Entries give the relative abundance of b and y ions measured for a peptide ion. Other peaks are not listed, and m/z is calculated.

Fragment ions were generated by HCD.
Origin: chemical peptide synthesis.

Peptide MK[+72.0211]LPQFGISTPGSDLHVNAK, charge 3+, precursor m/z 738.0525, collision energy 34
147.113 100 y1
216.134 3 y4 2+
218.150 4 y2
332.164 67 b2
332.193 16 y3
335.683 6 b5 2+
409.217 5 b6 2+
431.261 8 y4
437.728 9 b7 2+
445.248 39 b3
519.272 31 y10 2+
568.320 14 y5
670.359 17 b5
681.404 10 y6
796.431 6 y7
817.428 6 b6
874.449 25 b7
883.463 9 y8
884.455 4 y17 2+
940.485 16 y9
1037.537 74 y10
1138.585 8 y11
1225.617 19 y12
1395.723 7 y14
1542.791 6 y15

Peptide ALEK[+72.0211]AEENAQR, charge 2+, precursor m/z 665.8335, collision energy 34
175.119 24 y1
185.128 23 b2
303.178 10 y2
314.171 5 b3
374.215 14 y3
488.258 16 y4
509.252 7 y8 2+
514.287 5 b4
585.324 2 b5
617.300 25 y5
630.315 1 y10 2+
746.343 50 y6
817.380 100 y7
1017.496 42 y8
1146.539 32 y9

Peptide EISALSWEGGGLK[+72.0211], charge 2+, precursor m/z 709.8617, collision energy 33
243.134 35 b2
330.166 49 b3
332.218 29 y2
401.203 47 b4
514.287 32 b5
601.319 9 b6
787.398 24 b7
905.436 100 y8
916.441 12 b8

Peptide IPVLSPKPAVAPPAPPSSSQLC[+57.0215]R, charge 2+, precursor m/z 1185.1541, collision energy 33
175.119 3 y1
211.144 14 b2
310.213 27 b3
335.150 2 y2
423.297 10 b4
510.329 14 b5
648.822 17 y12 2+
934.441 6 y8
1031.494 27 y9
1102.531 4 y10
1199.584 13 y11
1296.636 100 y12
1367.674 19 y13

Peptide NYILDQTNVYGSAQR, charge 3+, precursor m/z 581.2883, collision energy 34
175.119 22 y1
278.114 13 b2
374.215 2 y3
391.198 12 b3
461.247 2 y4
518.268 24 y5
676.334 3 y12 2+
681.331 29 y6
780.400 6 y7
814.407 100 y14 2+
894.443 4 y8

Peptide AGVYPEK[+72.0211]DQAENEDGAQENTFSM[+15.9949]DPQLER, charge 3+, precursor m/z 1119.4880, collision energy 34
129.066 2 b2
175.119 23 y1
228.134 19 b3
304.162 9 y2
391.198 5 b4
417.246 8 y3
545.304 3 y4
617.293 2 b6
642.357 100 y5
757.384 7 y6
817.409 3 b7
904.419 6 y7
932.436 2 b8
991.451 18 y8
1060.495 3 b9
1113.466 2 y19 2+
1131.532 4 b10
1138.520 9 y9
1239.567 3 y10
1260.574 4 b11
1353.610 8 y11
1374.617 3 b12
1482.653 4 y12

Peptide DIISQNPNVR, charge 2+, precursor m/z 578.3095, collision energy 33
175.119 12 y1
229.118 38 b2
274.187 2 y2
342.202 6 b3
364.196 1 y6 2+
388.230 1 y3
407.712 1 y7 2+
429.234 1 b4
464.254 1 y8 2+
485.283 32 y4
599.326 28 y5
727.385 21 y6
814.417 100 y7
927.501 39 y8

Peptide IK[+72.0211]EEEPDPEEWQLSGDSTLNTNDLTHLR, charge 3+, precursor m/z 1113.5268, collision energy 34
175.119 75 y1
288.203 26 y2
314.207 100 b2
425.262 26 y3
443.250 61 b3
526.310 22 y4
572.293 38 b4
639.394 66 y5
701.335 19 b5
754.421 15 y6
868.464 32 y7
913.415 15 b7
969.511 33 y8
1083.554 67 y9
1139.510 13 b9
1196.638 45 y10
1213.583 44 y21 2+
1268.553 16 b10
1297.686 20 y11
1319.623 25 y23 2+
1384.718 38 y12
1499.745 18 y13
1556.766 42 y14
1643.798 81 y15
1756.882 27 y16

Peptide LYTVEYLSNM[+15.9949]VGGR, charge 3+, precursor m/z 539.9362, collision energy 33
175.119 37 y1
232.140 7 y2
268.136 3 y5 2+
277.155 38 b2
289.162 100 y3
325.158 5 y6 2+
368.674 5 y7 2+
378.202 15 b3
388.230 75 y4
477.271 6 b4
535.266 26 y5
606.313 11 b5
649.309 28 y6
736.341 72 y7
769.377 7 b6
849.425 20 y8
1012.488 15 y9
1141.531 18 y10

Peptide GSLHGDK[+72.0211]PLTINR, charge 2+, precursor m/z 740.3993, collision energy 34
145.061 1 b2
175.119 14 y1
258.145 2 b3
289.162 4 y2
395.204 17 b4
402.246 5 y3
452.225 6 b5
489.256 1 b9 2+
503.294 6 y4
567.252 9 b6
611.831 61 y10 2+
616.378 3 y5
668.373 3 y11 2+
711.889 1 y12 2+
713.430 45 y6
767.368 12 b7
913.547 40 y7
977.505 3 b9
1028.573 18 y8
1078.553 2 b10
1085.595 100 y9
1222.654 14 y10

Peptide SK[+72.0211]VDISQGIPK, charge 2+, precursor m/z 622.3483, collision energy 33
147.113 41 y1
244.166 88 y2
288.155 100 b2
357.250 4 y3
387.224 16 b3
414.271 7 y4
502.251 7 b4
542.330 3 y5
615.335 4 b5
629.362 19 y6
742.446 8 y7
857.473 46 y8
887.447 3 b8
956.541 61 y9
1097.584 11 b10

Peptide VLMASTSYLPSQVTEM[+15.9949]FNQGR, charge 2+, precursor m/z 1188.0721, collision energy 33
175.119 15 y1
213.160 27 b2
232.140 10 y2
344.200 21 b3
360.199 8 y3
415.237 9 b4
621.310 8 y5
768.346 7 y6
853.412 5 b8
998.436 11 y8
1097.504 10 y9
1409.648 100 y12
1522.732 18 y13
1685.795 13 y14